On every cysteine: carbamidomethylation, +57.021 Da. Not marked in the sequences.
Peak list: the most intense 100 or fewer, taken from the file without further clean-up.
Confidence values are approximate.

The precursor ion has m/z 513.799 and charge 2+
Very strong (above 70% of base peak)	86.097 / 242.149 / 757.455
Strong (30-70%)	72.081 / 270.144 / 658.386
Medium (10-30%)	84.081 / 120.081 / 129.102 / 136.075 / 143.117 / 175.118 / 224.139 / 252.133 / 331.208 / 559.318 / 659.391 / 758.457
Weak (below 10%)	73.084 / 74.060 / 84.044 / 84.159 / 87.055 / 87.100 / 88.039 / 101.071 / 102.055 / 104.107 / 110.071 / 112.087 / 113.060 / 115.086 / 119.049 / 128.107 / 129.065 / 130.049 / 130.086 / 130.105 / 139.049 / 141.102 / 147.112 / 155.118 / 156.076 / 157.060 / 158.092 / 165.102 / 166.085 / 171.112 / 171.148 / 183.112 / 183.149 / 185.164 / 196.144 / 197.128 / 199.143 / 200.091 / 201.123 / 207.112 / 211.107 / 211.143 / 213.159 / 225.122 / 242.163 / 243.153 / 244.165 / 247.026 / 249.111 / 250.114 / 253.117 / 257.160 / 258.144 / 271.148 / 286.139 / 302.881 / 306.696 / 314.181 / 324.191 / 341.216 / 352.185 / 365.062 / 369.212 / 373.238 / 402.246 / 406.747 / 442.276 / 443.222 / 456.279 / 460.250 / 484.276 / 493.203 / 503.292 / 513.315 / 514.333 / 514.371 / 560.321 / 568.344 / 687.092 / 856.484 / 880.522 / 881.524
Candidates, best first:
  [+42.0106]-NIVVVEGVR - 75%
What each peak is:
imm(V) 72.08
imm(V) isotope 73.08
imm(E-H2O) 84.04
imm(L/I) 86.10
imm(N) 87.06
imm(L/I) isotope 87.10
imm(E) 102.06
imm(R-NH3) 112.09
a1 129.07
b1 157.06
y1-NH3 158.09
int(VV-CO) 171.15
y1 175.12
int(IV-CO) 185.16
int(VV) 199.14
int(IV) 213.16
a2 242.15
a2 isotope 243.15
b2-H2O 252.13
b2-NH3 253.12
y2-NH3 257.16
b2 270.14
b2 isotope 271.15
int(VEG) 286.14
y3-NH3 314.18
y3 331.21
a3 341.22
b3-NH3 352.19
b3 369.21
y4-NH3 443.22
y4 460.25
y5 559.32
y5 isotope 560.32
y6 658.39
y6 isotope 659.39
y7 757.46
y7 isotope 758.46

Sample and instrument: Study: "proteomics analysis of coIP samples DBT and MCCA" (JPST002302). The sample was sourced from Mus musculus. Digested with trypsin. Precursors were fragmented using HCD; instrument: Q Exactive.